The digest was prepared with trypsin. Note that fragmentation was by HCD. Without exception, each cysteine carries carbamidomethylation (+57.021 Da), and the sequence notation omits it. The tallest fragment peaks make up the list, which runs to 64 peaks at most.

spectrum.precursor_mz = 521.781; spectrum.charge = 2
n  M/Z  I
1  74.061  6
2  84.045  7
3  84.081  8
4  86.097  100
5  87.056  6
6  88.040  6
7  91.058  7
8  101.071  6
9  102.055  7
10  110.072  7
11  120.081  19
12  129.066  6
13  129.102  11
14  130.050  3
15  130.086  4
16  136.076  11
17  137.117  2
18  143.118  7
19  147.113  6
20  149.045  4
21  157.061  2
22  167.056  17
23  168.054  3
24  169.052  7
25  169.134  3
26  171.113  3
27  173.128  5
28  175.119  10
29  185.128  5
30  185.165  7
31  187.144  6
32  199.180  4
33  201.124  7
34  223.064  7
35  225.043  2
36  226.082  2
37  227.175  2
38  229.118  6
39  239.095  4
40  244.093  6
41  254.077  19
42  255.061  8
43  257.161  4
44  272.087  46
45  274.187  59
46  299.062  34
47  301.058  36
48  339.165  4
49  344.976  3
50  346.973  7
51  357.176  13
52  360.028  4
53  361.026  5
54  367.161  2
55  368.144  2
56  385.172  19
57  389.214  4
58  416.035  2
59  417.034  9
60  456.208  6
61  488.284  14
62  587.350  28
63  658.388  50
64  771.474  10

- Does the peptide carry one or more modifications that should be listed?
  Yes, namely acetylation on the N-terminus.

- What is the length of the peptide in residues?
  9 amino acid residues.

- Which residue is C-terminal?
  Arginine, written R.

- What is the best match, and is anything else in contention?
  (ac)-NDLAVVDVR
Assignment confidence: 99%

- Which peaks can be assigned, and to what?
  175.119: y1; 274.187: y2; 389.214: y3; 488.284: y4; 587.350: y5; 658.388: y6; 771.474: y7; 157.061: b1; 272.087: b2; 385.172: b3; 456.208: b4; 257.161: y2-NH3; 254.077: b2-H2O; 255.061: b2-NH3; 367.161: b3-H2O; 368.144: b3-NH3; 129.066: a1; 244.093: a2; 357.176: a3; 143.118: AV-CO internal; 171.113: AV internal; 185.128: LA internal; 201.124: DL-CO internal; 229.118: DL internal; 86.097: imm(L/I); 87.056: imm(N); 88.040: imm(D)